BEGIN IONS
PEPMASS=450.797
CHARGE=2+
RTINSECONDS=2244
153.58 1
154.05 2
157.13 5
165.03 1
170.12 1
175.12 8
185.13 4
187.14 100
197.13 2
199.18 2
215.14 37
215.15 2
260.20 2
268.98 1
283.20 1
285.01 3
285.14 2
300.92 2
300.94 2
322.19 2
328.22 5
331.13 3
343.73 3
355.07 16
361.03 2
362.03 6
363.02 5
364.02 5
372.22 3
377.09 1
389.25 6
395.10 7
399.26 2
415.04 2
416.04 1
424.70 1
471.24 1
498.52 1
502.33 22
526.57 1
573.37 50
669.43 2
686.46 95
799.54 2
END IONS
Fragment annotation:
int LA-CO: 157.13
y1: 175.12
int LA: 185.13
a2: 187.14
b2-H2O: 197.13
b2: 215.14
b3: 328.22
y5²⁺: 343.73
y2-NH3: 372.22
y2: 389.25
b4: 399.26
y3: 502.33
y4: 573.37
y5-NH3: 669.43
y5: 686.46
y6: 799.54
Putative IDs:
1. TLLAIK[hydroxyisobutyryl]R, probability 0.85
2. something unlisted, probability 0.15
Chemical formula: C41H77N11O11; Calculated monoisotopic mass: 899.5804 Da; Explained intensity: 81%; Cleavages seen: 6 of 6; Neutral mass: 899.579 Da; Residues the ladder does not order: none

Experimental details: Sample conditions: organism: Botrytis cinerea; strain: B05.10; material: mycelium; genotype: wild type; medium: YEPD; extract: anti-lactyllysine enriched tryptic peptides. The proteins were cleaved with trypsin. Spectra were acquired by HCD fragmentation; the instrument was Q Exactive HF.